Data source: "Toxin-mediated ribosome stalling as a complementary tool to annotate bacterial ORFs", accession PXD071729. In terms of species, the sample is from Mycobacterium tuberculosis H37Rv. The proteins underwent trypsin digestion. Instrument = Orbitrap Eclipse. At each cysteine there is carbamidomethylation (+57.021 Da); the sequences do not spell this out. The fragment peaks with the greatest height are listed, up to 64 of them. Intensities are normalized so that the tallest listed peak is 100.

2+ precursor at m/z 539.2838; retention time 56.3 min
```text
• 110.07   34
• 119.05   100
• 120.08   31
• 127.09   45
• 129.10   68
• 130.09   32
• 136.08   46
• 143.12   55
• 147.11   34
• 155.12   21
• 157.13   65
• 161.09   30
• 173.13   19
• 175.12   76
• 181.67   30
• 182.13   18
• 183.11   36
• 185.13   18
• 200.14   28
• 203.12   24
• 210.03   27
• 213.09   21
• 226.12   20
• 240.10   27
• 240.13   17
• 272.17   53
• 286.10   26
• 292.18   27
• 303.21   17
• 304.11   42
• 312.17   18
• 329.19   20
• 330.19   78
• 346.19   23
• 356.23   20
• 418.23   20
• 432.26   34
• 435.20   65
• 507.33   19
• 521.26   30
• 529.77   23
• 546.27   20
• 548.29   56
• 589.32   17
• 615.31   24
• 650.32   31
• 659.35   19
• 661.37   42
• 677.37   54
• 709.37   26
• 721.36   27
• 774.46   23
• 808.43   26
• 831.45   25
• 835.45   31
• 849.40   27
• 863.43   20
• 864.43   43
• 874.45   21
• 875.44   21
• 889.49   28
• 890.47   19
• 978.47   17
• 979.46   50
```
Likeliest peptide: TSDLLICQK
Assignment confidence: 99%
Elemental formula: C45H80N12O16S
Calculated mass: 1076.5536 Da
Error: -0.5 ppm
Bonds covered: 6 of 8
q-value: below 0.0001
Protein: CRISPR system Cms protein Csm5 (csm5, P9WJF5)
Position in protein: 215-223
Taxon: Mycobacterium tuberculosis
Fragment annotation: 129.10 [y1-H2O], 130.09 [y1-NH3], 147.11 [y1], 161.09 [a2], 286.10 [b3-H2O], 304.11 [b3], 435.20 [y3], 548.29 [y4], 661.37 [y5], 774.46 [y6], 889.49 [y7]